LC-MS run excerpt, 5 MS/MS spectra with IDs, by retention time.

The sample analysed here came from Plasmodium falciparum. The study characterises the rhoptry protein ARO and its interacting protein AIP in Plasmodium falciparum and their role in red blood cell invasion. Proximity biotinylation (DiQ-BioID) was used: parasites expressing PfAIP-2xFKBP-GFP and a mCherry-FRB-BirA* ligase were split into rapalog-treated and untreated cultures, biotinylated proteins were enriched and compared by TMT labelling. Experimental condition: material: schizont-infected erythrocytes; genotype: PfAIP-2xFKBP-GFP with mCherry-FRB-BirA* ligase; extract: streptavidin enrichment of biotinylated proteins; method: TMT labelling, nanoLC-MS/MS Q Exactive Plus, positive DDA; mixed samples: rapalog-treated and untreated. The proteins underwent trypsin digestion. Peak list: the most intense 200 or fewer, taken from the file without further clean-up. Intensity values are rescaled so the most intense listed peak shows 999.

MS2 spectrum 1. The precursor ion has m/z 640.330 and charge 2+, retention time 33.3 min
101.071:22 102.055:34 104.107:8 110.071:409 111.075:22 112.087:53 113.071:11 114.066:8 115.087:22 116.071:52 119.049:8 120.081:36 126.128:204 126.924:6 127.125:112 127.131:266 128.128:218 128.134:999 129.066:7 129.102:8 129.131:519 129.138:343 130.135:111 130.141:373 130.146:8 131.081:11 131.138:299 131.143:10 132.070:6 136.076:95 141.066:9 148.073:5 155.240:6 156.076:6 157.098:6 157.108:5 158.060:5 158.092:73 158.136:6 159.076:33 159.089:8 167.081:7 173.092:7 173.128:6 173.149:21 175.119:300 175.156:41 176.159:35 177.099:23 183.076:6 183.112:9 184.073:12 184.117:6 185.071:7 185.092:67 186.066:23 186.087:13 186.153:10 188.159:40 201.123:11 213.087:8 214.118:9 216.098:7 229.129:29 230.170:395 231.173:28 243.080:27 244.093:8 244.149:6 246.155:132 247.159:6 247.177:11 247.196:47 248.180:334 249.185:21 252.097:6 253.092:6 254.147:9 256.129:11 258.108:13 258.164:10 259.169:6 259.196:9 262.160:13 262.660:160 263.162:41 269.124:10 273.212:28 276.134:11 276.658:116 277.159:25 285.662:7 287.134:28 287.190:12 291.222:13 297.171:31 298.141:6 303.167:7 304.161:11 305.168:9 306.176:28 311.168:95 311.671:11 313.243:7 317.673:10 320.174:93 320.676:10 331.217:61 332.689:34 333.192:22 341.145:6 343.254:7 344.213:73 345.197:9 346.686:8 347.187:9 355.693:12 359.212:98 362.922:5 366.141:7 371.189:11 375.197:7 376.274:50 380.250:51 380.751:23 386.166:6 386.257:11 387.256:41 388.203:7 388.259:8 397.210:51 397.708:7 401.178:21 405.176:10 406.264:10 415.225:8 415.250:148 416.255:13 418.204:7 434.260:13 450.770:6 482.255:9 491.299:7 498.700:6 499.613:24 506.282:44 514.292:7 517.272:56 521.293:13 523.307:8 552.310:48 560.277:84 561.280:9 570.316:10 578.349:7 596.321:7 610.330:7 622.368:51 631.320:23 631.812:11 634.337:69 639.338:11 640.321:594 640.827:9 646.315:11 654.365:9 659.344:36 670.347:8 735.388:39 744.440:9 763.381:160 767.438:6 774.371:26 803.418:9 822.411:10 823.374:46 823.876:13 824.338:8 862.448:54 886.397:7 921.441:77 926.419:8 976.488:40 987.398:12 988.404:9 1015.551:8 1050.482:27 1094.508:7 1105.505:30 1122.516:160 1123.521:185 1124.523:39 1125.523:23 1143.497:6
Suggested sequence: (tmt)-EFQEVNER
Reliability: very strong
Could also be: -
Theoretical neutral mass: 1278.6407 Da
Protein's organism: Plasmodium falciparum
Fragment ions: 128.134 reporter, 129.131 reporter, 230.170 whole tag, 130.141 reporter, 129.138 reporter, 175.119 y1, 131.138 reporter, 127.131 reporter, 128.128 reporter, 126.128 reporter, 763.381 b4, 127.125 reporter, 130.135 reporter, 359.212 b1, 921.441 y7, 158.092 y1-NH3, 634.337 b3, 331.217 a1, 517.272 y4, 862.448 b5, 112.087 immonium R-NH3, 506.282 b2, 976.488 b6, 735.388 a4, 120.081 immonium F, 102.055 immonium E, 231.173 whole tag 13C, 287.134 y2-NH3, 774.371 y6, 631.320 precursor-H2O^2+, 101.071 immonium Q, 401.178 y3-NH3, 631.812 precursor-NH3^2+, 304.161 y2, 646.315 y5, 405.176 FQE internal, 131.143 reporter, 130.146 reporter, 418.204 y3, 157.108 y1-H2O

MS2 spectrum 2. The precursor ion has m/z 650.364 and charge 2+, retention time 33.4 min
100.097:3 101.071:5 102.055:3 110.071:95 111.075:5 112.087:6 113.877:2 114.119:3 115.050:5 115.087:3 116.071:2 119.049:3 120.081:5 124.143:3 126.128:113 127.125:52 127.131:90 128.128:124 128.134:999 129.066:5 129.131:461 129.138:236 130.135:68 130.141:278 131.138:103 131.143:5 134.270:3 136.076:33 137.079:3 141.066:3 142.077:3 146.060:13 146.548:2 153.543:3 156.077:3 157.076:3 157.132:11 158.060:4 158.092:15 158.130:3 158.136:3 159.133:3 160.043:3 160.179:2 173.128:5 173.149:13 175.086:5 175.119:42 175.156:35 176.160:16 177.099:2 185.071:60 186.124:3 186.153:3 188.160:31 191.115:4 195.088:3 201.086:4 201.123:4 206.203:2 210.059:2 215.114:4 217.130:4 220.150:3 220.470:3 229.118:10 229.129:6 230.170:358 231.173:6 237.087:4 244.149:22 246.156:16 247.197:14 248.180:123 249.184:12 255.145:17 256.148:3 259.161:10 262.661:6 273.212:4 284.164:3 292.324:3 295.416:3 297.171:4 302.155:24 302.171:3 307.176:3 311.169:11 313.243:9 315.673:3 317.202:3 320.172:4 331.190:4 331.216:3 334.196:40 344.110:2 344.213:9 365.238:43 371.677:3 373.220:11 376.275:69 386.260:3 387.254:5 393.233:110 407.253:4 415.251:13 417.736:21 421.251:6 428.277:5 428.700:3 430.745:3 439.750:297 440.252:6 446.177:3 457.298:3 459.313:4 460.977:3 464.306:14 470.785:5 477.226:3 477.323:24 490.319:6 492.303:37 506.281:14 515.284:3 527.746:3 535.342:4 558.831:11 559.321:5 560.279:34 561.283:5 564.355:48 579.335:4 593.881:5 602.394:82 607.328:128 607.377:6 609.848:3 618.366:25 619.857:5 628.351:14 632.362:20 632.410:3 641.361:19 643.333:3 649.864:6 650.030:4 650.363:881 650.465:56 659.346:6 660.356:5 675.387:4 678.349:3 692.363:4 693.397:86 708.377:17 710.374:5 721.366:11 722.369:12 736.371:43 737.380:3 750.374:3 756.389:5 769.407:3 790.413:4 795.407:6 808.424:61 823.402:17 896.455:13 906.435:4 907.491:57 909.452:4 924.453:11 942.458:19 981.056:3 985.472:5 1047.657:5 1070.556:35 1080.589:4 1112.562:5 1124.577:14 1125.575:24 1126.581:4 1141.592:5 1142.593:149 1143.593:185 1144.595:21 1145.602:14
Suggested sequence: (tmt)-YVDESTK(tmt)
Reliability: very strong
Could also be: -
Theoretical neutral mass: 1298.7124 Da
Protein's organism: Plasmodium falciparum
Fragment ions: 128.134 reporter, 650.363 precursor^2+, 129.131 reporter, 230.170 whole tag, 130.141 reporter, 129.138 reporter, 607.328 b3, 128.128 reporter, 126.128 reporter, 393.233 b1, 131.138 reporter, 127.131 reporter, 693.397 y4, 376.275 y1, 130.135 reporter, 808.424 y5, 907.491 y6, 127.125 reporter, 564.355 y3, 736.371 b4, 365.238 a1, 492.303 b2, 136.076 immonium Y, 477.323 y2, 641.361 precursor-H2O^2+, 823.402 b5, 708.377 a4, 464.306 a2, 896.455 a6, 924.453 b6, 231.173 whole tag 13C, 795.407 a5, 131.143 reporter, 675.387 y4-H2O, 906.435 b6-H2O, 790.413 y5-H2O, 579.335 a3, 459.313 y2-H2O, 137.079 immonium Y 13C, 102.055 immonium E, 737.380 b4 13C

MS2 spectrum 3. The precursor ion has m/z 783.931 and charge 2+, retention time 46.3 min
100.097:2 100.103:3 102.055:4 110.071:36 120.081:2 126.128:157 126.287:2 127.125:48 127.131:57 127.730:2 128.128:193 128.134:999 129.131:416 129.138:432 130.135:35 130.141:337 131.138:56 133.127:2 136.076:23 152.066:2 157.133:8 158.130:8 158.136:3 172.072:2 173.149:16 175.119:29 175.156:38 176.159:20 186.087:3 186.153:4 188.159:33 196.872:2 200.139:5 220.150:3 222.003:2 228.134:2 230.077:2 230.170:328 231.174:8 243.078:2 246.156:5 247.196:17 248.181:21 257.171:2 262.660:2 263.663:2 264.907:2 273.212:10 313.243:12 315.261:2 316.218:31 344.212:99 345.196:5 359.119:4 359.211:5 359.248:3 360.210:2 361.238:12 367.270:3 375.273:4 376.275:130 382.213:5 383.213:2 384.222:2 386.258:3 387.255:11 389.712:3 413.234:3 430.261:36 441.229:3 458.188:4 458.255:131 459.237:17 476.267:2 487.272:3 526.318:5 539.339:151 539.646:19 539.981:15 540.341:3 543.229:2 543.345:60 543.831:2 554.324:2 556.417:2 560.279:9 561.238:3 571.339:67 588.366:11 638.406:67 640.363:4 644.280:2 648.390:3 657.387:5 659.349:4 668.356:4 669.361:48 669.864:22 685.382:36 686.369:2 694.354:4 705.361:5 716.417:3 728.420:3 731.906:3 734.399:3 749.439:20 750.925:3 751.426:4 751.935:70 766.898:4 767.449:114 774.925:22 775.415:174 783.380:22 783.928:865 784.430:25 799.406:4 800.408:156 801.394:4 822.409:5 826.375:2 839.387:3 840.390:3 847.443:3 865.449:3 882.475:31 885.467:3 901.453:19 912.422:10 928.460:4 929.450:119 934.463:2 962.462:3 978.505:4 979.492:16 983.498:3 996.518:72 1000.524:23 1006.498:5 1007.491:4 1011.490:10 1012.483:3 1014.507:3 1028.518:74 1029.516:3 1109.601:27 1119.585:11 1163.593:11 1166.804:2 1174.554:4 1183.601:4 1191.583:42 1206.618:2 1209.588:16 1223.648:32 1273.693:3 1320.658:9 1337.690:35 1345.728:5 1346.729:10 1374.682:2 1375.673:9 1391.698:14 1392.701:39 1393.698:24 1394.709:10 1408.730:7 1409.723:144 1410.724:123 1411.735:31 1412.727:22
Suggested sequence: (tmt)-NNINDEVYK(tmt)
Reliability: very strong
Could also be: -
Theoretical neutral mass: 1565.8455 Da
Protein's organism: Plasmodium falciparum
Fragment ions: 128.134 reporter, 783.928 precursor^2+, 129.138 reporter, 129.131 reporter, 130.141 reporter, 230.170 whole tag, 128.128 reporter, 775.415 precursor-NH3^2+, 126.128 reporter, 800.408 b5, 539.339 y2, 458.255 b2, 376.275 y1, 929.450 b6, 767.449 y4, 344.212 b1, 1028.518 b7, 996.518 y6, 571.339 b3, 638.406 y3, 543.345 a3, 127.131 reporter, 131.138 reporter, 127.125 reporter, 1191.583 b8, 685.382 b4, 430.261 a2, 130.135 reporter, 1223.648 y8, 316.218 a1, 882.475 y5, 1109.601 y7, 784.430 precursor^2+ 13C, 136.076 immonium Y, 1000.524 a7, 774.925 precursor-H2O^2+, 749.439 y4-H2O, 901.453 a6, 979.492 y6-NH3, 1163.593 a8, 1011.490 b7-NH3, 912.422 b6-NH3, 231.174 whole tag 13C, 657.387 a4, 200.139 NI-CO internal, 458.188 NDEV internal, 1174.554 b8-NH3, 359.119 NDE internal, 668.356 b4-NH3, 102.055 immonium E, 978.505 y6-H2O, 441.229 b2-NH3, 865.449 y5-NH3, 359.248 y1-NH3, 1029.516 b7 13C, 540.341 y2 13C, 228.134 NI internal, 1206.618 y8-NH3, 230.077 ND internal

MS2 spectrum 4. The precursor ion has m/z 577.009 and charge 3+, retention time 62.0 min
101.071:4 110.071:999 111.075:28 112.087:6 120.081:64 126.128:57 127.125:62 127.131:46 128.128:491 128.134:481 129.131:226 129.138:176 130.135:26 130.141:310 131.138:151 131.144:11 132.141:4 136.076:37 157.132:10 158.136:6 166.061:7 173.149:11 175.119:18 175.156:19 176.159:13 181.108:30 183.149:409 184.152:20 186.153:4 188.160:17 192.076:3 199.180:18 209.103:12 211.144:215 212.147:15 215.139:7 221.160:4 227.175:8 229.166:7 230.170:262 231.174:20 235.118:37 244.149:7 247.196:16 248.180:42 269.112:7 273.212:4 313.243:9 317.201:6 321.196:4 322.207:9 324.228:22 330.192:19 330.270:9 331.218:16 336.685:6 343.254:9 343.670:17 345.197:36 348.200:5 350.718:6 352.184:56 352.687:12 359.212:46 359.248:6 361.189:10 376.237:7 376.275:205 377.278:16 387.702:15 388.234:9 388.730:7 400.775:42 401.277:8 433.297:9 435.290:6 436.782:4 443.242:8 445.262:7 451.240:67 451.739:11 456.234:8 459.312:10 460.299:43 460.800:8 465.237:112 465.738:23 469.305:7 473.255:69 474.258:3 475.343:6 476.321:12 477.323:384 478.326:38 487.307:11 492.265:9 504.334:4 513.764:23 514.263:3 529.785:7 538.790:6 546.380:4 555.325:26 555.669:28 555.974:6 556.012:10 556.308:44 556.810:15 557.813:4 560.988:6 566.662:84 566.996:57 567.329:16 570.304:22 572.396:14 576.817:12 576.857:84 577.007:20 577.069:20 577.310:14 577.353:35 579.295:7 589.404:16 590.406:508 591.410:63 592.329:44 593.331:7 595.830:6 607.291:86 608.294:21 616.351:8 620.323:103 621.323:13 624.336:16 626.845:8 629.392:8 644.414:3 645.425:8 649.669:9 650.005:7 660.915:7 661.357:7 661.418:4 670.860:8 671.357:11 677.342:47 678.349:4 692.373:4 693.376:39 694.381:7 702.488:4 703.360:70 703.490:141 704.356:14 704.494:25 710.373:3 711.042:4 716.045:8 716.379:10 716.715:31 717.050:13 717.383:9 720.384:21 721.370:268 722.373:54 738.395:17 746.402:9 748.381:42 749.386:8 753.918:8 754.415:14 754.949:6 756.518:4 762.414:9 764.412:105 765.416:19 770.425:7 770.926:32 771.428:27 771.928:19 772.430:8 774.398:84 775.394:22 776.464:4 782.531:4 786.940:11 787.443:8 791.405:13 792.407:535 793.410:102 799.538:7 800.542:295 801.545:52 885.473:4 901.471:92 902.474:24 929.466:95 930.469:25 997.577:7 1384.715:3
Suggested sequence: (tmt)-ENFTAHPIITK(tmt)
Reliability: very strong
Could also be: -
Theoretical neutral mass: 1727.9976 Da
Protein's organism: Plasmodium falciparum
Fragment ions: 110.071 immonium H, 792.407 b5, 590.406 y3, 128.128 reporter, 128.134 reporter, 183.149 PI-CO internal, 477.323 y2, 130.141 reporter, 800.542 y5, 721.370 b4, 230.170 whole tag, 129.131 reporter, 211.144 PI internal, 376.275 y1, 129.138 reporter, 131.138 reporter, 703.490 y4, 465.237 b6^2+, 764.412 a5, 620.323 b3, 793.410 b5 13C, 929.466 b6, 901.471 a6, 774.398 b5-H2O, 703.360 b4-H2O, 473.255 b2, 120.081 immonium F, 591.410 y3 13C, 127.125 reporter, 126.128 reporter, 722.373 b4 13C, 801.545 y5 13C, 127.131 reporter, 359.212 b1, 592.329 a3, 460.299 y2-NH3, 400.775 y5^2+, 693.376 a4, 478.326 y2 13C, 235.118 HP internal, 181.108 AH-CO internal, 111.075 immonium H 13C, 130.135 reporter, 704.494 y4 13C, 930.469 b6 13C, 902.474 a6 13C, 513.764 b7^2+, 465.738 b6^2+ 13C, 570.304 b8^2+, 324.228 PII internal, 231.174 whole tag 13C, 184.152 PI-CO internal 13C, 577.007 precursor^3+, 765.416 a5 13C, 199.180 II-CO internal, 331.218 a1, 377.278 y1 13C, 212.147 PI internal 13C, 572.396 y3-H2O, 621.323 b3 13C, 209.103 AH internal, 131.144 reporter, 459.312 y2-H2O, 626.845 b9^2+, 227.175 II internal, 401.277 y5^2+ 13C, 445.262 a2, 694.381 a4 13C, 593.331 a3 13C, 469.305 y6^2+, 215.139 IT internal, 359.248 y1-NH3, 348.200 HPI internal, 782.531 y5-H2O, 132.141 reporter 13C, 474.258 b2 13C, 514.263 b7^2+ 13C

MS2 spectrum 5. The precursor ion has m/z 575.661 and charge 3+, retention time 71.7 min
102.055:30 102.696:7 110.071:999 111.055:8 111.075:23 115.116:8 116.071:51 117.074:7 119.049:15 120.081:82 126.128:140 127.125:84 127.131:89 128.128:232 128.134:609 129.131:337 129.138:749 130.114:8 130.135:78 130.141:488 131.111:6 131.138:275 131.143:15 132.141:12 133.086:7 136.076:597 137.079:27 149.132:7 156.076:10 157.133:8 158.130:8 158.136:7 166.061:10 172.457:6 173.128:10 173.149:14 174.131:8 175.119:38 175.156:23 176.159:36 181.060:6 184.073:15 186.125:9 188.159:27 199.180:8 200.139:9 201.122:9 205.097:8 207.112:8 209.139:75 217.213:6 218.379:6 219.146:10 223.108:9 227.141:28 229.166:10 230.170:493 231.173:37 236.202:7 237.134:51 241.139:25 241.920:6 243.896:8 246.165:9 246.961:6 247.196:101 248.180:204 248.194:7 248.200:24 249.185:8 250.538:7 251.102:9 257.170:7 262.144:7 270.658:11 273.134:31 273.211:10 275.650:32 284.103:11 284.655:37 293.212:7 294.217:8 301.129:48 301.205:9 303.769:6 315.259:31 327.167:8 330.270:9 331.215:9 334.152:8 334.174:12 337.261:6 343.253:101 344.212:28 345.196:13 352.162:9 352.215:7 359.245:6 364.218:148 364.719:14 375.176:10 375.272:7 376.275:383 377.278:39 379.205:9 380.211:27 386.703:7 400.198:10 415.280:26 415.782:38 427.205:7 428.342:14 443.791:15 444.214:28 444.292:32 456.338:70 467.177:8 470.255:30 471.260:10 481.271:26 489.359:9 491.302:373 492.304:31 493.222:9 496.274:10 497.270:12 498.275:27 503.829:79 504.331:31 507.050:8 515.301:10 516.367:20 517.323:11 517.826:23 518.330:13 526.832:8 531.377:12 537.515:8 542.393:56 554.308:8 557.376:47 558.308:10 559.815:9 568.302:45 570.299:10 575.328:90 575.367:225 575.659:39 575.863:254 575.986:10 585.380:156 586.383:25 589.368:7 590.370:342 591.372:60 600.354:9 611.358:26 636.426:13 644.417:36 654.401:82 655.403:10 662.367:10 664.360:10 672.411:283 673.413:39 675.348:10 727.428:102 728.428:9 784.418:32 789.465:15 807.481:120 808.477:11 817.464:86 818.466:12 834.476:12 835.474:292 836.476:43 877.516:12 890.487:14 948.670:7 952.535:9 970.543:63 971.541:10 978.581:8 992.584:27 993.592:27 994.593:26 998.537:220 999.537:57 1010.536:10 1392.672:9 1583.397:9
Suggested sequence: (tmt)-LIESYYHVDK(tmt)
Reliability: very strong
Could also be: -
Theoretical neutral mass: 1723.9551 Da
Protein's organism: Plasmodium falciparum
Fragment ions: 110.071 immonium H, 129.138 reporter, 128.134 reporter, 136.076 immonium Y, 230.170 whole tag, 130.141 reporter, 376.275 y1, 491.302 y2, 590.370 y3, 129.131 reporter, 835.474 b5, 672.411 b4, 131.138 reporter, 128.128 reporter, 998.537 b6, 585.380 b3, 364.218 y4^2+, 126.128 reporter, 807.481 a5, 727.428 y4, 343.253 b1, 127.131 reporter, 817.464 b5-H2O, 127.125 reporter, 654.401 b4-H2O, 130.135 reporter, 209.139 HV-CO internal, 456.338 b2, 970.543 a6, 591.372 y3 13C, 999.537 b6 13C, 237.134 HV internal, 301.129 YH internal, 568.302 b7^2+, 836.476 b5 13C, 575.659 precursor^3+, 377.278 y1 13C, 673.413 b4 13C, 231.173 whole tag 13C, 644.417 a4, 315.259 a1, 273.134 YH-CO internal, 492.304 y2 13C, 102.055 immonium E, 137.079 immonium Y 13C, 586.383 b3 13C, 111.075 immonium H 13C, 131.143 reporter, 364.719 y4^2+ 13C, 890.487 y5, 428.342 a2, 132.141 reporter 13C, 818.466 b5-H2O 13C, 808.477 a5 13C, 971.541 a6 13C, 655.403 b4-H2O 13C, 400.198 YHV internal, 675.348 b9^2+, 728.428 y4 13C, 251.102 SY internal, 352.162 HVD internal, 223.108 SY-CO internal, 359.245 y1-NH3